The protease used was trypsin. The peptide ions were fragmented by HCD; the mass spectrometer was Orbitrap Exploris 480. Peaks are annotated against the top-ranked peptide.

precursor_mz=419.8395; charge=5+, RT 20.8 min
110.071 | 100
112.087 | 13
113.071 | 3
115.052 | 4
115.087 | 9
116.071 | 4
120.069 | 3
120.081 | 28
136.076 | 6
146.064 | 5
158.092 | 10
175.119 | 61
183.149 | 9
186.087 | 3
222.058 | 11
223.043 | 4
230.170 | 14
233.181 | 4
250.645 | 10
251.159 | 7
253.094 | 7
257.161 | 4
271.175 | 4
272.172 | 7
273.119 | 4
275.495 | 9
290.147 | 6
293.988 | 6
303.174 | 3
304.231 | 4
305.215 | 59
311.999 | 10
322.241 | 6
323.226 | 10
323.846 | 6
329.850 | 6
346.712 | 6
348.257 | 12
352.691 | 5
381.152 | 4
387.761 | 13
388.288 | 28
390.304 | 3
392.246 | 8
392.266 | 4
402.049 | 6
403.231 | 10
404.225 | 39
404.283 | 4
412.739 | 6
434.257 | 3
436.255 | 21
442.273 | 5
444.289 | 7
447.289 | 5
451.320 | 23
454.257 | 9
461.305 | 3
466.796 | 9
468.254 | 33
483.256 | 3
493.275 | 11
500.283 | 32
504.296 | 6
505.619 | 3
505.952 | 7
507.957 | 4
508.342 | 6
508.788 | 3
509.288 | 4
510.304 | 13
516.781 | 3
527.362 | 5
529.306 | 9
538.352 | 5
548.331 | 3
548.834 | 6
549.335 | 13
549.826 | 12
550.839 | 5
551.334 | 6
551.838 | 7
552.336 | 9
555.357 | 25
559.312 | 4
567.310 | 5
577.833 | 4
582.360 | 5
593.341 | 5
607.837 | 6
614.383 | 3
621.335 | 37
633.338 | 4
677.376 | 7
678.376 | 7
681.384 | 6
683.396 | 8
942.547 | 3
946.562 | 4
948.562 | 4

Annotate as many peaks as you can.
  110.071 immonium H
  112.087 immonium R-17
  158.092 y1-17
  175.119 y1
  250.645 y4^2+
  273.119 y2-17
  290.147 y2
  305.215 whole tag
  346.712 b3^2+
  381.152 internal-HDQ
  390.304 a1
  403.231 y3
  404.225 b4^2+
  466.796 y5^2+
  468.254 b5^2+
  483.256 y4-17
  500.283 y4
  516.781 b6^2+
  527.362 a2
  555.357 b2

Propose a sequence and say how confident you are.
[+304.2071]-IHHDQPMK[+304.2071]PLDR
Estimated confidence: 99%

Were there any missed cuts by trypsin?
Missed sites: 0.

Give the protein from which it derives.
UDP-glucuronosyltransferase 2B15 (UGT2B15, P54855), residues 449 to 460.

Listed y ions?
y1, y2, y3, y4 and y5.